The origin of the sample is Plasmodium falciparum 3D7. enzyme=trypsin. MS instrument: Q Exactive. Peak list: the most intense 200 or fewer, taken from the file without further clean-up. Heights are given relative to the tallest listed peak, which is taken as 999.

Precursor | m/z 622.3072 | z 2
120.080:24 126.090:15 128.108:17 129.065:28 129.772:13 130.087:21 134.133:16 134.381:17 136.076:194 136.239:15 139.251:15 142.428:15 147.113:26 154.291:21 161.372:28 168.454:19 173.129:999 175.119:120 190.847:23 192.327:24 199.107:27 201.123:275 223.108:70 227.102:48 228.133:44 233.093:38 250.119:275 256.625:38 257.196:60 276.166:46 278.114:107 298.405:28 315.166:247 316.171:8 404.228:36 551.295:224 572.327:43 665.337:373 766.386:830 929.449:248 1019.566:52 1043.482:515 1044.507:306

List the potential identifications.
SINYTNFQTR
Chance of being right: 99%

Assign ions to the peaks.
175.119  y1
276.166  y2
404.228  y3
551.295  y4
665.337  y5
766.386  y6
929.449  y7
1043.482  y8
201.123  b2
315.166  b3
173.129  a2
228.133  int(IN)
250.119  int(NY-CO)
278.114  int(NY)
120.080  imm F
136.076  imm Y
316.171  b3 isotope

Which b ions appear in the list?
b2 and b3.

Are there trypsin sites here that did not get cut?
Count: 0.

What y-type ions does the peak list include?
y1, y2, y3, y4, y5, y6, y7 and y8.